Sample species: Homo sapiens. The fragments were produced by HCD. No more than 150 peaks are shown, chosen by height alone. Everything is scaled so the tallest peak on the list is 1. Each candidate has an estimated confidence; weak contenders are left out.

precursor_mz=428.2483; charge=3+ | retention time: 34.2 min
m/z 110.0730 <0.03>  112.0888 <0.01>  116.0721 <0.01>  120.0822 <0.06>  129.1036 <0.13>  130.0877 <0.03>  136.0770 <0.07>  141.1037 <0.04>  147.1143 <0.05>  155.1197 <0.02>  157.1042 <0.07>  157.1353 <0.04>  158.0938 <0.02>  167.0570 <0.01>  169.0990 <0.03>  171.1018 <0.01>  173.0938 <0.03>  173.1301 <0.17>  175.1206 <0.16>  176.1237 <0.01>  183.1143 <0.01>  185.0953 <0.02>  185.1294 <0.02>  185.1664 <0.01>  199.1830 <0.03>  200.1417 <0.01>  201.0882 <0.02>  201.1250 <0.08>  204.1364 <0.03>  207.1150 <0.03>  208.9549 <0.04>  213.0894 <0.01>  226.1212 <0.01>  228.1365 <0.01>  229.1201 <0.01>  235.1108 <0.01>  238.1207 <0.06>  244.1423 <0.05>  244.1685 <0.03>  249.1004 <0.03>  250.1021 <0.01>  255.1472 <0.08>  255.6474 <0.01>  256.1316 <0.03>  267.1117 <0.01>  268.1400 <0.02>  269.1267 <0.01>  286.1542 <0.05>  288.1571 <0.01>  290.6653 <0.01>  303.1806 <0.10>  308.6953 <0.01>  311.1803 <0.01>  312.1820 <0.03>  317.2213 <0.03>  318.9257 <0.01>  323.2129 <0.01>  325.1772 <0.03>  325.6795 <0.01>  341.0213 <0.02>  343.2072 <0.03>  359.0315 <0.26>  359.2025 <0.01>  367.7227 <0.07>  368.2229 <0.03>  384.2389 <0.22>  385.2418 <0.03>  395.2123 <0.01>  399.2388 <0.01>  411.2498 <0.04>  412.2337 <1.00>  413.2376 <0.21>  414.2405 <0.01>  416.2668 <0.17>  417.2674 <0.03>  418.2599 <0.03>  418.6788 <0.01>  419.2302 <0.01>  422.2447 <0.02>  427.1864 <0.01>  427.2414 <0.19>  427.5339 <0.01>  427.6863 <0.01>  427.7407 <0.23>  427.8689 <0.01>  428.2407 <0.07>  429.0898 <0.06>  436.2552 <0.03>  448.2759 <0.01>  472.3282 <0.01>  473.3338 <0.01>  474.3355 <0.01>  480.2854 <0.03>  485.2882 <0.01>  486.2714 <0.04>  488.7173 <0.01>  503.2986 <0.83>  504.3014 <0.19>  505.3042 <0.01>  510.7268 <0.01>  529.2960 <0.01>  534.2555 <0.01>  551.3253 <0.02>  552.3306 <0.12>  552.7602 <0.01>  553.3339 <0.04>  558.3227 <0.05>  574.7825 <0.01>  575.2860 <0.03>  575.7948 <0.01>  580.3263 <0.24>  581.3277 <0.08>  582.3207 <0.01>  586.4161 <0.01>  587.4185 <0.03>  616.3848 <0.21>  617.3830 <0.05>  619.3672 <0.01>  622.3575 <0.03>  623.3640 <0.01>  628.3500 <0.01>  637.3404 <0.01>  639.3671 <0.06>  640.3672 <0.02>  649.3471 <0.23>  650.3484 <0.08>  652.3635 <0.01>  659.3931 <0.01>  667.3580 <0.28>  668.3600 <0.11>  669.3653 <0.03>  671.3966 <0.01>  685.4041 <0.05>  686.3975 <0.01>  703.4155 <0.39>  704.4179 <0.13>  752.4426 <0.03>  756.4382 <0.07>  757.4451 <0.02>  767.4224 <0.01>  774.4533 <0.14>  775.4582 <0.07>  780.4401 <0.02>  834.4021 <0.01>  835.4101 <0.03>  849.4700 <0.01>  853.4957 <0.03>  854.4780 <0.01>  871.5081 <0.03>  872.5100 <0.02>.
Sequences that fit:
1. RSPAPASLSLQR: 99%
Mods: none; Calculated monoisotopic mass: 1281.7153 Da; Matched intensity: 71%; Cleavages seen: 10 of 11; Organism: Homo sapiens; Neutral mass: 1281.723 Da; Order not fixed by the main ion series: R1-S2
Peak annotations: y1 175.12 | y2 303.18 | y3 416.27 | y4 503.30 | y5 616.38 | y5++ 308.70 | y6 703.42 | y7 774.45 | y8 871.51 | y8++ 436.26 | b2 244.14 | b3++ 171.10 | b4 412.23 | b5++ 255.15 | b6 580.33 | b6++ 290.67 | b7 667.36 | b8 780.44 | y1-NH3 158.09 | y2-NH3 286.15 | y3-NH3 399.24 | y4-H2O 485.29 | y4-NH3 486.27 | y6-H2O 685.40 | y6-H2O++ 343.21 | y7-H2O 756.44 | y8-H2O 853.50 | y8-NH3 854.48 | b7-H2O 649.35 | b7-H2O++ 325.18 | b9-H2O 849.47 | a4 384.24 | a6 552.33 | a7 639.37 | a8 752.44 | prec-H2O+++ 422.24 | PA-CO internal 141.10 | PA internal 169.10 | SL-CO internal 173.13 | SL-H2O internal 183.11 | SP internal 185.10 | SL internal 201.13 | SPA-H2O internal 238.12 | SPA internal 256.13 | SLS internal 288.16 | immonium R-NH3 112.09 | y1 M+1 176.12 | b5++ M+1 255.65 | b7-H2O++ M+1 325.68 | a4 M+1 385.24 | b4 M+1 413.24 | b4 M+2 414.24 | y3 M+1 417.27 | y4 M+1 504.30 | y4 M+2 505.30 | a6 M+1 553.33 | b6 M+1 581.33 | y5 M+1 617.38 | a7 M+1 640.37 | b7-H2O M+1 650.35 | b7 M+1 668.36 | b7 M+2 669.37 | y6 M+1 704.42 | y7-H2O M+1 757.45 | y7 M+1 775.46 | y8 M+1 872.51